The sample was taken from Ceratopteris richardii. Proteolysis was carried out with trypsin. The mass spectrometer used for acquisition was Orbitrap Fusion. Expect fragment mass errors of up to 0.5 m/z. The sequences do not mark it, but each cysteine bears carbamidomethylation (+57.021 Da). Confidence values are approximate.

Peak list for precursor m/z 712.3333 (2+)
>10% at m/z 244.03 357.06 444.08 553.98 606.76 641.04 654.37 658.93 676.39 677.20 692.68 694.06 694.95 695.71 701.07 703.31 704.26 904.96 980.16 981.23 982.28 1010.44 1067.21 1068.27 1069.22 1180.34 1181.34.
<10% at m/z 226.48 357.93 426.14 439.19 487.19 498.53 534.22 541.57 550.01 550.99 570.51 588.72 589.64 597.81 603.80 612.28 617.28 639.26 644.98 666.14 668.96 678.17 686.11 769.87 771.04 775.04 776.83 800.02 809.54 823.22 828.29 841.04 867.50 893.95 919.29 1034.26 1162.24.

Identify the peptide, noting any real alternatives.
* DQISPLSEYEDK [99%]

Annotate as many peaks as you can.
{"b(2)": 244.03, "b(3)": 357.06, "b(3) 13C": 357.93, "b(4)-H2O": 426.14, "b(4)": 444.08, "y(9)++": 534.22, "y(4)": 553.98, "b(6)": 654.37, "y(5)-NH3": 666.14, "p-H2O++": 703.31, "y(8)": 980.16, "y(8) 13C": 981.23, "y(9)": 1067.21, "y(9) 13C": 1068.27, "b(10)": 1162.24, "y(10)": 1180.34, "y(10) 13C": 1181.34}

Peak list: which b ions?
b2, b3, b4, b6 and b10.

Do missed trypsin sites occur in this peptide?
The peptide contains none.

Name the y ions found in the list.
y4, y8, y9 and y10.